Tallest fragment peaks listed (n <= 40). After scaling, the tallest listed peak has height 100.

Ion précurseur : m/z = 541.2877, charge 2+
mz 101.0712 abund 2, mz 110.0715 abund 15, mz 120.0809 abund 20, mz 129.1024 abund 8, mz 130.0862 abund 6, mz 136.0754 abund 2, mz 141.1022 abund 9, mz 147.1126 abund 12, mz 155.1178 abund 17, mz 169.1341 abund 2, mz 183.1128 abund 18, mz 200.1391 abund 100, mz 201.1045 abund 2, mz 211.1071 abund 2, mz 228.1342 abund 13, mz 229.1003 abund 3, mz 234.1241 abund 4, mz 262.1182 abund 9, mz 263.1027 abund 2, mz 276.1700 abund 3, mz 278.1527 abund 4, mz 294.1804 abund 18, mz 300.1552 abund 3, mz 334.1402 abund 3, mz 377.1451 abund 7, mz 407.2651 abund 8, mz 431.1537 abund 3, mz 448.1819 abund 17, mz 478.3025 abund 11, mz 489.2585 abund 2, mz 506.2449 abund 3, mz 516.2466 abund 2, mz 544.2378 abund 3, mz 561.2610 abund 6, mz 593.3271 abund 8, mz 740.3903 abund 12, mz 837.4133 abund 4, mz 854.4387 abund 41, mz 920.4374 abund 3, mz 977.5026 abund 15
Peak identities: {"120.0809": "immonium F", "129.1024": "y1-H2O", "130.0862": "y1-NH3", "147.1126": "y1", "200.1391": "a2", "211.1071": "b2-NH3", "228.1342": "b2", "234.1241": "internal-NF-CO", "262.1182": "internal-NF", "263.1027": "internal-FD", "276.1700": "y2-H2O", "294.1804": "y2", "300.1552": "internal-DAL", "334.1402": "internal-FDA", "377.1451": "internal-NFD", "407.2651": "y3", "448.1819": "internal-NFDA", "478.3025": "y4", "593.3271": "y5", "740.3903": "y6", "837.4133": "y7-NH3", "854.4387": "y7"}
Assignment: NINFDALFK (confidence 99%)
Modified residues: none; Elemental formula: C51H76N12O14; Error: +0.4 ppm; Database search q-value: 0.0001; Residues whose order the peaks leave open: N1-I2

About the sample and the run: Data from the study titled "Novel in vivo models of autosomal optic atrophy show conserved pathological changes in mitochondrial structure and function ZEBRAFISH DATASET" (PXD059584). The biological source of the sample is Danio rerio. Conditions of this sample: material: larval heads. Digestion was done with trypsin. The experiment used Q Exactive as its mass spectrometer. Charge deconvolution was applied to those fragments whose charge was readable.